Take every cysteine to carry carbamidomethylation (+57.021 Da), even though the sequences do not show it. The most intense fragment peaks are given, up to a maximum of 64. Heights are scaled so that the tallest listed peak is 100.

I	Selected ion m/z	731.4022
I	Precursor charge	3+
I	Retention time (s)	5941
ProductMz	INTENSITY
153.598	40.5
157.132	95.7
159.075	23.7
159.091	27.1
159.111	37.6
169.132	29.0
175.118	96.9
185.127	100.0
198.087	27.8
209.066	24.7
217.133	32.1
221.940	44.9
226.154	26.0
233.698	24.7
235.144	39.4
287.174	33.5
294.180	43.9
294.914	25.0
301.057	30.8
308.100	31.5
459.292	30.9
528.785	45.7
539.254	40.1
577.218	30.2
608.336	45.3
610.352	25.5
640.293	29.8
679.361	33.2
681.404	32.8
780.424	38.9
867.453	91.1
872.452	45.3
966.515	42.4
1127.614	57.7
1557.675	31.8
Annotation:
- y2 +FK, 294.180
- y6, 608.336
- y8 +TA, 780.424
- y9 +S, 867.453
- y10 +V, 966.515
- b2 +AL, 185.127
- b10^2+, 528.785
- b11 +A, 1127.614
- a2, 157.132
Interpretation: ALFDKLGPVDAVVSTAGSAVFK
Assignment confidence: 90%
Modifications: none; Formula: C101H162N24O30; Calculated monoisotopic mass: 2191.1889 Da; Precursor mass error: -1.9 ppm; Cleavages seen: 8 of 21; Residues the ladder does not order: A1-L2, F3-D10, T15-A16, G17-V20, F21-K22

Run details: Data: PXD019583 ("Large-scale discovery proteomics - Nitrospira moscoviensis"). Sample source (organism): Nitrospira moscoviensis. Recorded for this sample: run type: fraction series; strain: M-1; genome: NZ_CP011801.1; material: cells; medium: NOB mineral salts medium with nitrite; setting: membrane bioreactor, steady state; extract: soluble protein fraction, high pH reversed-phase fractionated; fraction: high pH fraction 7. Digestion was done with trypsin. Measurements were performed with Q Exactive as the instrument.